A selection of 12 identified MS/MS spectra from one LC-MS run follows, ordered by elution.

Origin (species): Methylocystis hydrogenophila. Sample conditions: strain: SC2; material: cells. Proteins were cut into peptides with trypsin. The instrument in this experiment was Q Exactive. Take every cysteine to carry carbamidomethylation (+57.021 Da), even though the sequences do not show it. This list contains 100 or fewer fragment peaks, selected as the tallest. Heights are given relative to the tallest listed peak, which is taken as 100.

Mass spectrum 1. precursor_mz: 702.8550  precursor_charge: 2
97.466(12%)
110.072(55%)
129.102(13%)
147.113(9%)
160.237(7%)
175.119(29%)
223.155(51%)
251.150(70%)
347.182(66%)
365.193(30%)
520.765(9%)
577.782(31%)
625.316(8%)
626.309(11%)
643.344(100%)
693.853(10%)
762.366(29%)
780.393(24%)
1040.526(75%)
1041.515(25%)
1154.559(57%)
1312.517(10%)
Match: HLNPYHPPHHR
Certainty: 99%
Calculated mass: 1403.6959 Da; Precursor mass error: -0.3 ppm; Backbone bonds with an ion: 5 of 10; Precursor neutral mass: 1403.695 Da
Annotation:
643.34 y5
1040.53 y8
251.15 b2
347.18 b3-H2O
1154.56 y9
110.07 imm(H)
223.16 a2
577.78 y9++
365.19 b3
175.12 y1
762.37 b6
780.39 y6
626.31 y5-NH3
693.85 precursor-H2O++
520.77 y8++
625.32 b5

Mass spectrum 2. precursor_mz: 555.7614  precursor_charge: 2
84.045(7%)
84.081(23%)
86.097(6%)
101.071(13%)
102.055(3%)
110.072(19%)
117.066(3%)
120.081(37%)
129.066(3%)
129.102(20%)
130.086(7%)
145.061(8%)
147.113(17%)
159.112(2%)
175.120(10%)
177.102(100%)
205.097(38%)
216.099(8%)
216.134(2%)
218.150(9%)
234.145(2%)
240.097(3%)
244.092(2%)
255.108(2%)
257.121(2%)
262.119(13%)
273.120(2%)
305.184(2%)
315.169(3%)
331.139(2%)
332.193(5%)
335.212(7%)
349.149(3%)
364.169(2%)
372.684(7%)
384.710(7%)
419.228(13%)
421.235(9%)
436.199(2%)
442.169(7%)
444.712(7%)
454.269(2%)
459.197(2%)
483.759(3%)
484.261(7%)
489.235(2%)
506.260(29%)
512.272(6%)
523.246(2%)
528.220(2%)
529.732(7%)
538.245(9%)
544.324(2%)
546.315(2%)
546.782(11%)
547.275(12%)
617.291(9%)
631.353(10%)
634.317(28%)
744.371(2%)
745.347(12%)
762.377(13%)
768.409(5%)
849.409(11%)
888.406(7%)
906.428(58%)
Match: GFGSQQSSNAK
Certainty: 99%
Calculated mass: 1109.5102 Da; Precursor mass error: -1.7 ppm; Backbone bonds with an ion: 9 of 10; Precursor neutral mass: 1109.508 Da
Annotation:
177.10 a2
906.43 y9
205.10 b2
120.08 imm(F)
506.26 y5
634.32 y6
84.08 imm(K-NH3)
129.10 y1-H2O
147.11 y1
262.12 b3
419.23 y4
101.07 imm(Q)
762.38 y7
745.35 y7-NH3
849.41 y8
617.29 y6-NH3
218.15 y2
216.10 internal SQ
145.06 internal GS
84.05 imm(Q-NH3)
444.71 y9-H2O++
130.09 y1-NH3
372.68 y7-H2O++
332.19 y3
117.07 internal GS-CO
315.17 y3-NH3
349.15 b4
331.14 b4-H2O
744.37 y7-H2O
273.12 internal GSQ
255.11 internal GSQ-H2O
459.20 b5-H2O
489.24 y5-NH3

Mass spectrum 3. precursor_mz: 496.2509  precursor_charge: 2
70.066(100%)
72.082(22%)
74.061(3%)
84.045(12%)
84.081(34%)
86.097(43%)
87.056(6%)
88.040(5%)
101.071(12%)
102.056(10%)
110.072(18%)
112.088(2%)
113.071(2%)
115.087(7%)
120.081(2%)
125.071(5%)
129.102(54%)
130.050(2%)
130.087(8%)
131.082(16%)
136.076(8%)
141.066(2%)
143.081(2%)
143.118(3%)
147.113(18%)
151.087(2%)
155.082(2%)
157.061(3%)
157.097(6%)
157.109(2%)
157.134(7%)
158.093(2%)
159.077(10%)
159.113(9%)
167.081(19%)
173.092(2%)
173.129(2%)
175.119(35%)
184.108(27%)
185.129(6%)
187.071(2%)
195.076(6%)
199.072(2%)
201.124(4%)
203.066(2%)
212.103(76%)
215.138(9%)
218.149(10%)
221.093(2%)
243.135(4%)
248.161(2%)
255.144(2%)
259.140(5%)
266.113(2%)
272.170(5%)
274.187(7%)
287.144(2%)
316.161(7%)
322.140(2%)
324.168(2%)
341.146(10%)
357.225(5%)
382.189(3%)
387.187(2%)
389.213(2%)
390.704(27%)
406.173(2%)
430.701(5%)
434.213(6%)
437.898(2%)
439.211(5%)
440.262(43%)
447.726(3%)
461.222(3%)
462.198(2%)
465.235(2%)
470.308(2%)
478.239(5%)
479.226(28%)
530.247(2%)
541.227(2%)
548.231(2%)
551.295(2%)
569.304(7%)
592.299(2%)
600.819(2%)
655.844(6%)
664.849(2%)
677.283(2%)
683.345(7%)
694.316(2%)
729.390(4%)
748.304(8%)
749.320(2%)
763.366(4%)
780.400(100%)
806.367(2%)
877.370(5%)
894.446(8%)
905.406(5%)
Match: PNPNEPAPR
Certainty: 99%
Calculated mass: 990.4883 Da; Precursor mass error: -1.1 ppm; Backbone bonds with an ion: 7 of 8; Precursor neutral mass: 990.487 Da
Annotation:
780.40 y7
70.07 imm(P)
212.10 b2
440.26 y4
175.12 y1
184.11 a2
390.70 y7++
84.05 imm(E-H2O)
341.15 internal PNE
102.06 imm(E)
894.45 y8
569.30 y5
683.35 y6
195.08 b2-NH3
87.06 imm(N)
439.21 y8-NH3++
272.17 y2
447.73 y8++
382.19 y7-NH3++
551.30 y5-H2O
406.17 b4-NH3
112.09 imm(R-NH3)
158.09 y1-NH3
157.11 y1-H2O
255.14 y2-NH3

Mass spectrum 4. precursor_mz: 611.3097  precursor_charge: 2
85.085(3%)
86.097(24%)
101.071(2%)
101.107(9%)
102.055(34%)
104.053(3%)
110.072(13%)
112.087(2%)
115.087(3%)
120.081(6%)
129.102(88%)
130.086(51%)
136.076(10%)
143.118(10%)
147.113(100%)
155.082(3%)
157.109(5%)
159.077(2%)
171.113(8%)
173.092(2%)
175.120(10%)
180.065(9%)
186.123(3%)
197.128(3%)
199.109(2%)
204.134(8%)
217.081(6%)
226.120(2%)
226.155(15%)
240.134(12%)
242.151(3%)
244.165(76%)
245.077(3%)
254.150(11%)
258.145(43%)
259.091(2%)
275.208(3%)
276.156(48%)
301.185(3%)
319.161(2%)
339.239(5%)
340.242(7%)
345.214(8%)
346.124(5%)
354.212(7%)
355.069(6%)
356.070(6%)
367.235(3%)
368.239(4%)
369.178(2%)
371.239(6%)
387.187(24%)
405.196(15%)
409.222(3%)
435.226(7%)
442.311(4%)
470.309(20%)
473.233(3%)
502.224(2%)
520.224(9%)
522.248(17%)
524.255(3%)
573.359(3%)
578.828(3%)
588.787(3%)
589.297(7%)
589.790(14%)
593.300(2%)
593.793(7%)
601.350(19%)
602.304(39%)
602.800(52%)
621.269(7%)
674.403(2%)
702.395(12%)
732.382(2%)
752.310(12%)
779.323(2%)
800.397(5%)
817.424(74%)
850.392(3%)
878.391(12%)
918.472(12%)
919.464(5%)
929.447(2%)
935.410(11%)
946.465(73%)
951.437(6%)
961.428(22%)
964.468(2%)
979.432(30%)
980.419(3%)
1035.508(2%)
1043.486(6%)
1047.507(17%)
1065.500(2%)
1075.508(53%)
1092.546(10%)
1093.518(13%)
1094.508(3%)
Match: RTLVMTDEEK
Certainty: 99%
Calculated mass: 1220.6071 Da; Precursor mass error: -1.8 ppm; Backbone bonds with an ion: 9 of 9; Precursor neutral mass: 1220.605 Da
Annotation:
147.11 y1
129.10 y1-H2O
817.42 b7
946.47 b8
1075.51 b9
602.80 precursor-NH3++
130.09 y1-NH3
276.16 y2
258.15 y2-H2O
602.30 precursor-H2O++
102.06 imm(E)
387.19 y3-H2O
86.10 imm(L/I)
470.31 b4
601.35 b5
1047.51 y9-H2O
405.20 y3
702.40 b6
918.47 a8
752.31 y6
520.22 y4
101.11 imm(K)
354.21 b3-NH3
621.27 y5
371.24 b3
217.08 internal TD
800.40 b7-NH3
346.12 internal TDE
442.31 a4
104.05 imm(M)
245.08 internal DE
524.26 y9-H2O++
1065.50 y9
929.45 b8-NH3
112.09 imm(R-NH3)
259.09 internal EE
964.47 y8
674.40 a6

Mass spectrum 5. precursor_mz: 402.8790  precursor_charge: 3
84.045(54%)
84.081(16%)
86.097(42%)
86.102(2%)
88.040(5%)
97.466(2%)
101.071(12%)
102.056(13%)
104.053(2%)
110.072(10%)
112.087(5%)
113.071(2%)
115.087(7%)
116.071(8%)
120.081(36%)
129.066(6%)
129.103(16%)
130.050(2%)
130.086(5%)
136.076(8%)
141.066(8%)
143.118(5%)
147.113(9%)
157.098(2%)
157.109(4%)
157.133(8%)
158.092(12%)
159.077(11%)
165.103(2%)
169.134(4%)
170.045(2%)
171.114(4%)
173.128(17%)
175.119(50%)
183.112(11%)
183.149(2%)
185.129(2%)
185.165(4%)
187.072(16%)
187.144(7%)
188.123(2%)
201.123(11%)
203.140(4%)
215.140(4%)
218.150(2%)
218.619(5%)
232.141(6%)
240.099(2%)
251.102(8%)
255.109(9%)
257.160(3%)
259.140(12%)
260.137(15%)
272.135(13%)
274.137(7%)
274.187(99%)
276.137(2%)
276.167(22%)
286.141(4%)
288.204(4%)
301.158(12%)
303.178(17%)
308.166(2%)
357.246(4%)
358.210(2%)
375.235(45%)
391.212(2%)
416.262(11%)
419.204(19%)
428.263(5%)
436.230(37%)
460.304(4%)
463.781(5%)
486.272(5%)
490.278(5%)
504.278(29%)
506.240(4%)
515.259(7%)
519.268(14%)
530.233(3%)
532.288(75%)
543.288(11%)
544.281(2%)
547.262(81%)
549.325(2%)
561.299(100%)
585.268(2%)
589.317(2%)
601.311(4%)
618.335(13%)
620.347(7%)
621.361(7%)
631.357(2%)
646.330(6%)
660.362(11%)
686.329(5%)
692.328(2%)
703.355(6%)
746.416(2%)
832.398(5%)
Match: DRFQVGEVTR
Certainty: 99%
Calculated mass: 1205.6153 Da; Precursor mass error: -0.1 ppm; Backbone bonds with an ion: 8 of 9; Precursor neutral mass: 1205.615 Da
Annotation:
561.30 y5
547.26 b4
84.05 imm(E-H2O)
175.12 y1
375.24 y3
120.08 imm(F)
504.28 y4
276.17 y2
419.20 b3
173.13 internal VT-CO
187.07 internal GE
129.10 internal VG-CO
519.27 a4
272.14 b2
618.34 a5
102.06 imm(E)
259.14 y2-NH3
158.09 y1-NH3
101.07 imm(Q)
201.12 internal VT
183.11 internal VT-H2O
159.08 internal GE-CO
543.29 y5-H2O
660.36 y6
255.11 b2-NH3
274.14 b4++
646.33 b5
703.36 b6
486.27 y4-H2O
832.40 b7
686.33 b6-NH3
88.04 a1
112.09 imm(R-NH3)
157.11 y1-H2O
286.14 internal VGE
530.23 b4-NH3
358.21 y3-NH3
391.21 a3
157.10 internal VG
188.12 y3++

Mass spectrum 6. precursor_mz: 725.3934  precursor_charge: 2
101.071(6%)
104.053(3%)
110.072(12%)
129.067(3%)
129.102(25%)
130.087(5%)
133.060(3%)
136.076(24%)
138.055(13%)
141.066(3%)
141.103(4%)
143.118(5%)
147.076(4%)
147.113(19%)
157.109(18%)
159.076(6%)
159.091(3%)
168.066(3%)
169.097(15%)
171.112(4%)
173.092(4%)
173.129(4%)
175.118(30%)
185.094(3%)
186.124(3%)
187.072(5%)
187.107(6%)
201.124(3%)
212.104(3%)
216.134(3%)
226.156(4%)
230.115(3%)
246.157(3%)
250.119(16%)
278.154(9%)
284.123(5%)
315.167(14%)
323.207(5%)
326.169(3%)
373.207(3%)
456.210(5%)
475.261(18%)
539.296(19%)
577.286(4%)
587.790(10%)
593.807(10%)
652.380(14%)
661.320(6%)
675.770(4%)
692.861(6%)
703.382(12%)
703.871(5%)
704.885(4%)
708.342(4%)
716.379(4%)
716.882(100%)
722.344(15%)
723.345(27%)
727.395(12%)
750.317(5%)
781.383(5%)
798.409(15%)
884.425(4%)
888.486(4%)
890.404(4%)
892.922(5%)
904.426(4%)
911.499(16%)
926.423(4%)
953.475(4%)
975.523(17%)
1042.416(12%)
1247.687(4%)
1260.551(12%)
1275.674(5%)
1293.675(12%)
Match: RGPVELPPETQAR
Certainty: 99%
Calculated mass: 1448.7736 Da; Precursor mass error: -0.9 ppm; Backbone bonds with an ion: 6 of 12; Precursor neutral mass: 1448.772 Da
Annotation:
716.88 precursor-NH3++
175.12 y1
539.30 b5
157.11 y1-H2O
475.26 y4
975.52 b9
911.50 y8
798.41 y7
652.38 b6
1293.68 y12
593.81 b11-H2O++
101.07 imm(Q)
781.38 y7-NH3
456.21 internal PETQ
1275.67 b12
716.38 precursor-H2O++
246.16 y2
326.17 internal PVE

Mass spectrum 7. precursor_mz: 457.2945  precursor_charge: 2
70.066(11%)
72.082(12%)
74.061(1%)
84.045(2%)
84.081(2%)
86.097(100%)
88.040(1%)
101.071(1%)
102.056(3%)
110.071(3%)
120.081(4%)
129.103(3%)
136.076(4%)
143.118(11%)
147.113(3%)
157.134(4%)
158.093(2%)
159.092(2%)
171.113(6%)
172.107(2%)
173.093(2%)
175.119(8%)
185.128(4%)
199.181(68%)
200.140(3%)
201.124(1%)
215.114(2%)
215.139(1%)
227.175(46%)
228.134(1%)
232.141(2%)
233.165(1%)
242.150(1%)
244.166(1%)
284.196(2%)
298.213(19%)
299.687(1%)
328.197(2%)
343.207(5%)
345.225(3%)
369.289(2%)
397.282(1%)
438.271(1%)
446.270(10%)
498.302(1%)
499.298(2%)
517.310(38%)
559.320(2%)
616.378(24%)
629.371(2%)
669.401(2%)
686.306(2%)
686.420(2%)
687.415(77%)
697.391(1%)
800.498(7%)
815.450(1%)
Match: LLAVATIGR
Certainty: 99%
Calculated mass: 912.5757 Da; Precursor mass error: -1.3 ppm; Backbone bonds with an ion: 8 of 8; Precursor neutral mass: 912.574 Da
Annotation:
86.10 imm(L/I)
687.42 y7
199.18 a2
227.18 b2
517.31 y5
616.38 y6
298.21 b3
72.08 imm(V)
143.12 internal AV-CO
446.27 y4
175.12 y1
800.50 y8
171.11 internal AV
185.13 internal LA
157.13 internal LA-CO
345.23 y3
232.14 y2
284.20 internal LAV
173.09 internal AT
499.30 y5-H2O
328.20 y3-NH3
158.09 y1-NH3
669.40 y7-H2O
215.11 y2-NH3
215.14 internal TI
74.06 imm(T)
397.28 b4
242.15 internal AVA
299.69 y6-H2O++

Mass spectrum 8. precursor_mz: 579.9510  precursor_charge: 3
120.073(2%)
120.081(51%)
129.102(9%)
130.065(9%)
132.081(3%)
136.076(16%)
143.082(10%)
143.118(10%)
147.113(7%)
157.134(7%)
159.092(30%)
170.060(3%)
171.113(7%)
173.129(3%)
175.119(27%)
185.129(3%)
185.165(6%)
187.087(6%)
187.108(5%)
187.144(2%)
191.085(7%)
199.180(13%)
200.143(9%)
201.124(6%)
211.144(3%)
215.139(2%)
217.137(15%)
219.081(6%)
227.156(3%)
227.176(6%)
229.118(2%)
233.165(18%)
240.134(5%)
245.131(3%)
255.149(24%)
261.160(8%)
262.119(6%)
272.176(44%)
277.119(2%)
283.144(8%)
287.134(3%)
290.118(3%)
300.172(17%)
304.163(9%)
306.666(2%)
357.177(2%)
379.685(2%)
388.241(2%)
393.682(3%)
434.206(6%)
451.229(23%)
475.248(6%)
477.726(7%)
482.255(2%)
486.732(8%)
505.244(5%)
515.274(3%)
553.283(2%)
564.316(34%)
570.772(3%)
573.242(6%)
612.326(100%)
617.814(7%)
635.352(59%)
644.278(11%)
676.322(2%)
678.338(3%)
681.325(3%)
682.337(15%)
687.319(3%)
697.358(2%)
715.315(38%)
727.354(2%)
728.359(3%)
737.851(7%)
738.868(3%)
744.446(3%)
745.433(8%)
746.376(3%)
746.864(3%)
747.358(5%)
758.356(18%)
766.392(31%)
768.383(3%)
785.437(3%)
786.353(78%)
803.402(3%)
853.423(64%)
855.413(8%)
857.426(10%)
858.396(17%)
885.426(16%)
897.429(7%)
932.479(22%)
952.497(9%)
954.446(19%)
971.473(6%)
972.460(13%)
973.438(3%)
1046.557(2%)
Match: WRDDVAAASMALFER
Certainty: 99%
Calculated mass: 1736.8304 Da; Precursor mass error: +0.4 ppm; Backbone bonds with an ion: 8 of 14; Precursor neutral mass: 1736.831 Da
Annotation:
853.42 y7
635.35 y5
120.08 imm(F)
564.32 y4
766.39 y6
159.09 imm(W)
175.12 y1
451.23 y3
954.45 b9-H2O
885.43 b8
972.46 b9
857.43 a8
304.16 y2
486.73 b9++
477.73 b9-H2O++
434.21 y3-NH3
573.24 b4
290.12 internal ASM
287.13 y2-NH3
357.18 internal DVAA

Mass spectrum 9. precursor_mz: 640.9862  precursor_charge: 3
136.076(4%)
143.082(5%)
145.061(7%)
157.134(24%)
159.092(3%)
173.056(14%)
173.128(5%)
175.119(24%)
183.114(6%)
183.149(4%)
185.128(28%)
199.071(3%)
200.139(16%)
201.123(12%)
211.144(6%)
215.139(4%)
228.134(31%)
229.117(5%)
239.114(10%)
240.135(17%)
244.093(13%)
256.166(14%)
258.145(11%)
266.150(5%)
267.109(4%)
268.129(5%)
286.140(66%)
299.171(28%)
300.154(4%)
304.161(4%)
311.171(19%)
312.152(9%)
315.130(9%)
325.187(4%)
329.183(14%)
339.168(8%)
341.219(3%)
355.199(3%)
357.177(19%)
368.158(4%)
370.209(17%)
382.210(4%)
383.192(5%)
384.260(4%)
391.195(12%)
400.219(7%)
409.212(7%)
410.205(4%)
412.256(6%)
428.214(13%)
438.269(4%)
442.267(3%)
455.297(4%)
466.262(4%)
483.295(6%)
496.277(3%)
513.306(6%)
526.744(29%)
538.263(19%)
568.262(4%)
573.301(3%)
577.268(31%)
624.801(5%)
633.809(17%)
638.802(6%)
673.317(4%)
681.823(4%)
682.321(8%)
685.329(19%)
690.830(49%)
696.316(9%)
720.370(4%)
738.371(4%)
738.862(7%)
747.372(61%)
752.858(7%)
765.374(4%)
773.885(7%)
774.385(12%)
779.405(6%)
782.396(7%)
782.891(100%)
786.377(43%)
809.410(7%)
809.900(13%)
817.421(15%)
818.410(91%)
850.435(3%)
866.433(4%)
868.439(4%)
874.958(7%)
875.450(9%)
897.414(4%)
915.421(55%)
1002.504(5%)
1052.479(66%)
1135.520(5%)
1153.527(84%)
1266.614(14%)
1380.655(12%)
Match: GDLAALNITHETFFSER
Certainty: 99%
Calculated mass: 1919.9377 Da; Precursor mass error: -0.5 ppm; Backbone bonds with an ion: 15 of 16; Precursor neutral mass: 1919.937 Da
Annotation:
782.89 y13++
818.41 y14++
1153.53 y9
1052.48 y8
286.14 b3
747.37 y12++
915.42 y7
690.83 y11++
786.38 y6
228.13 internal LN
577.27 y9++
526.74 y8++
299.17 internal ALN
185.13 internal LA
175.12 y1
157.13 internal LA-CO
357.18 b4
538.26 y4
685.33 y5
633.81 y10++
370.21 internal AALN
200.14 internal LN-CO
256.17 internal LAA
173.06 b2
329.18 a4
1266.61 y10
809.90 y14-NH3++
428.21 b5
201.12 internal DL-CO
1380.66 y11
391.20 y3
774.39 y13-NH3++
258.15 a3
239.11 internal TH
339.17 b4-H2O
682.32 y11-NH3++
738.86 y12-NH3++
400.22 a5
773.89 y13-H2O++
145.06 a2
874.96 y15++
412.26 internal ALNI
229.12 internal DL
143.08 internal AA
624.80 y10-H2O++
1135.52 y9-H2O
268.13 b3-H2O
410.21 b5-H2O
568.26 y9-H2O++
738.37 y12-H2O++
304.16 y2
300.15 internal DLA
866.43 y15-NH3++
897.41 y7-H2O
267.11 internal HE
215.14 internal IT
368.16 internal THE
681.82 y11-H2O++
341.22 internal LNI
442.27 internal LNIT

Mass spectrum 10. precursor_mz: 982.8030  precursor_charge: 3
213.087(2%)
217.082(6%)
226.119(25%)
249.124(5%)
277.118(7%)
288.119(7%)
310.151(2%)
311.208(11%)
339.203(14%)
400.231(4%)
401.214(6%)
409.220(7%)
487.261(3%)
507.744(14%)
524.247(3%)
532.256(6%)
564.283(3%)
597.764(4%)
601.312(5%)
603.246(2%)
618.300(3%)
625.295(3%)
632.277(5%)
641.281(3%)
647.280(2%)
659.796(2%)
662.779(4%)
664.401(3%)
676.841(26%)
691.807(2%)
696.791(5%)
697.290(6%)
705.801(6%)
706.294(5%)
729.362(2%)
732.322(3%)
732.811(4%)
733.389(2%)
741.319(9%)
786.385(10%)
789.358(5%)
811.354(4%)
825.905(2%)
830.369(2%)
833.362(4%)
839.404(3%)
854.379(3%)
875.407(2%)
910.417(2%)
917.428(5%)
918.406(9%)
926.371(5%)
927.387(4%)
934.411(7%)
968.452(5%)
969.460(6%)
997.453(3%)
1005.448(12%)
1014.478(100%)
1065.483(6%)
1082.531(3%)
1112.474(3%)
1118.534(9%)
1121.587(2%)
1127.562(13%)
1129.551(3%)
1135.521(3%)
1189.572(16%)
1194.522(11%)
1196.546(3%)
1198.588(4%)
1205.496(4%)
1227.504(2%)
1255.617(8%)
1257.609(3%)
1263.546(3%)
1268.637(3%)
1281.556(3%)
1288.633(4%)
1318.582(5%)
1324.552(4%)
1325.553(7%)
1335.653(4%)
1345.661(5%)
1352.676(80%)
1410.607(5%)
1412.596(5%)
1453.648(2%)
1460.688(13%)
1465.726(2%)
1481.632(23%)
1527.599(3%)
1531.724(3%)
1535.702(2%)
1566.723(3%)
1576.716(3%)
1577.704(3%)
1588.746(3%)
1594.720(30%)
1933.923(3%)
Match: YLHGFGNEFESEALPGALPMGQNSPQR
Certainty: 99%
Calculated mass: 2945.3766 Da; Precursor mass error: +3.6 ppm; Backbone bonds with an ion: 19 of 26; Precursor neutral mass: 2945.387 Da
Annotation:
1014.48 y9
1352.68 y13
1594.72 b14
676.84 y13++
226.12 internal PQ
1481.63 b13
507.74 y9++
339.20 internal ALPG
1127.56 y10
1194.52 b10
786.39 y7
918.41 b8
741.32 b13++
1255.62 y12
288.12 internal SEA
1065.48 b9
705.80 b12++
697.29 b12-NH3++
217.08 internal ES
601.31 y5
1410.61 b12
632.28 b11-H2O++
917.43 y8
696.79 b12-H2O++
789.36 b7
732.81 b13-NH3++
400.23 y3
1198.59 y11
1335.65 y13-NH3
597.76 b10++
1263.55 b11-H2O
997.45 y9-NH3
732.32 b13-H2O++
1281.56 b11
1577.70 b14-NH3
487.26 y4
1566.72 a14
1576.72 b14-H2O
618.30 b5
564.28 y10++
641.28 b11++
729.36 y6
733.39 y14++
910.42 b17++
Another precursor seems to contribute: FETGADGVALATWDMPER, charge 2, m/z 983.45; its peaks: b2 277.12, y3 401.21, y4 532.26, y5 647.28, y6 833.36, y7 934.41, y8 1005.45, y9 1118.53, y10 1189.57, y11 1288.63, y12 1345.66, y13 1460.69, y14 1531.72, y15 1588.75

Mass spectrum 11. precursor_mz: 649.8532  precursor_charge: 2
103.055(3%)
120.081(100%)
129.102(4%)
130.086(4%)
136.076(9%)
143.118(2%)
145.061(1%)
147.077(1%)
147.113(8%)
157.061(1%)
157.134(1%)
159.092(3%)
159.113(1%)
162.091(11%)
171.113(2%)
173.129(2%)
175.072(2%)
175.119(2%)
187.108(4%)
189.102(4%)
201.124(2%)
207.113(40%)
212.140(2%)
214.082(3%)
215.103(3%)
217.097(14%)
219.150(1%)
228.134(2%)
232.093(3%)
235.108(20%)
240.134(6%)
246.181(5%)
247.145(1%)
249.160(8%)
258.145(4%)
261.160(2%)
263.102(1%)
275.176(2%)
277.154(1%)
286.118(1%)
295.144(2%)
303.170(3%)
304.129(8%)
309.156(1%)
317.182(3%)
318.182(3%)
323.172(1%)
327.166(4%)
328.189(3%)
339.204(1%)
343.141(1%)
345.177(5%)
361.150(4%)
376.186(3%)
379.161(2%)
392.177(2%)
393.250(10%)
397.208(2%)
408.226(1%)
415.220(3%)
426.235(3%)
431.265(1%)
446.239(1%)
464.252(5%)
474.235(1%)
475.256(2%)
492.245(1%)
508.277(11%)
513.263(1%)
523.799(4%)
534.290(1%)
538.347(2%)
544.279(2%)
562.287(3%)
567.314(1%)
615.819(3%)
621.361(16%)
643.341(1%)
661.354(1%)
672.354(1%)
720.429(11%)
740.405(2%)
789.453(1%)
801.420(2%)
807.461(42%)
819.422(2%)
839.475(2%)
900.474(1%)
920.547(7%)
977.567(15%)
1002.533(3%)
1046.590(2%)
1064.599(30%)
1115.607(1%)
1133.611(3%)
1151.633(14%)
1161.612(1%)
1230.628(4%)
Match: FSSGLSVLDFVK
Certainty: 99%
Calculated mass: 1297.6918 Da; Precursor mass error: +0.0 ppm; Backbone bonds with an ion: 11 of 11; Precursor neutral mass: 1297.692 Da
Annotation:
120.08 imm(F)
807.46 y7
207.11 a2
1064.60 y10
235.11 b2
621.36 y5
977.57 y9
1151.63 y11
217.10 b2-H2O
720.43 y6
508.28 y4
393.25 y3
147.11 y1
304.13 b3-H2O
920.55 y8
240.13 internal SGL-H2O
246.18 y2
464.25 a5
345.18 internal SSGL
130.09 y1-NH3
187.11 internal SV
523.80 y10-H2O++
129.10 y1-H2O
361.15 b4-H2O
258.15 internal SGL
214.08 internal SSG-H2O
232.09 internal SSG
415.22 internal SVLD
1133.61 y11-H2O
376.19 internal LDF
328.19 internal VLD
143.12 internal GL-CO
379.16 b4
171.11 internal GL
475.26 internal VLDF
201.12 internal LS
1046.59 y10-H2O
173.13 internal LS-CO
175.07 internal SS
492.25 b5
147.08 internal SS-CO
145.06 internal SG
567.31 y11-H2O++
474.24 b5-H2O
157.06 internal SS-H2O
263.10 internal DF
247.15 internal FV
789.45 y7-H2O
219.15 internal FV-CO
159.11 internal SV-CO

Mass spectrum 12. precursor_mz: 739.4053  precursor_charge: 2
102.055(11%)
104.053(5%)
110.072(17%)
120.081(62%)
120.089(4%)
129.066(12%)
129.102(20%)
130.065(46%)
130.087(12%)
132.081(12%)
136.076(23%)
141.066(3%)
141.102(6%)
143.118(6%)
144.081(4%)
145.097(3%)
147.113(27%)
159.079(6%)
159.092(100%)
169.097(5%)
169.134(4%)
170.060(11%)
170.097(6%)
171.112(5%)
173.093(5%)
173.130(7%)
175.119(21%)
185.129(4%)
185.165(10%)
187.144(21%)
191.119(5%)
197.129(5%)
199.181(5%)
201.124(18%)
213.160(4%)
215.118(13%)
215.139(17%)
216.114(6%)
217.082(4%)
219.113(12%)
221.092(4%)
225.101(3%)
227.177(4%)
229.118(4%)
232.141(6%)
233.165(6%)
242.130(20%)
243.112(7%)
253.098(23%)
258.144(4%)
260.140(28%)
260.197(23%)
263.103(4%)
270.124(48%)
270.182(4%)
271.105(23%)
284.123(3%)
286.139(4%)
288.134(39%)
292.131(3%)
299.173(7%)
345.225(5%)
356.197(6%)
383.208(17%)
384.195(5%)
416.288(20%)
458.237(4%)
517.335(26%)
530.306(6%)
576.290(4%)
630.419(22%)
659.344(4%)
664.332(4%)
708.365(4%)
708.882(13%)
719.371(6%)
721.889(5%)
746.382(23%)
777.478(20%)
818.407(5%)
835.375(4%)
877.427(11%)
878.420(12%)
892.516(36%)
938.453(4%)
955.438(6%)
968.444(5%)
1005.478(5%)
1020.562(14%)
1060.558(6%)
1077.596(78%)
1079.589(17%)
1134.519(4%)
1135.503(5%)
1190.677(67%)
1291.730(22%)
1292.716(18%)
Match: WTLGQDFLTGVLK
Certainty: 99%
Calculated mass: 1476.7977 Da; Precursor mass error: -1.1 ppm; Backbone bonds with an ion: 11 of 12; Precursor neutral mass: 1476.796 Da
Annotation:
159.09 imm(W)
1077.60 y10
1190.68 y11
120.08 imm(F)
270.12 b2-H2O
288.13 b2
892.52 y8
260.14 a2
147.11 y1
517.34 y5
260.20 y2
630.42 y6
1291.73 y12
187.14 internal TL-CO
129.10 y1-H2O
416.29 y4
777.48 y7
215.14 internal TL
383.21 b3-H2O
1020.56 y9
130.09 y1-NH3
185.17 internal VL-CO
299.17 internal LGQ
143.12 internal LG-CO
1060.56 y10-NH3
197.13 internal TL-H2O
171.11 internal LG
258.14 internal TGV
270.18 internal GVL
458.24 b4
213.16 internal VL
263.10 internal DF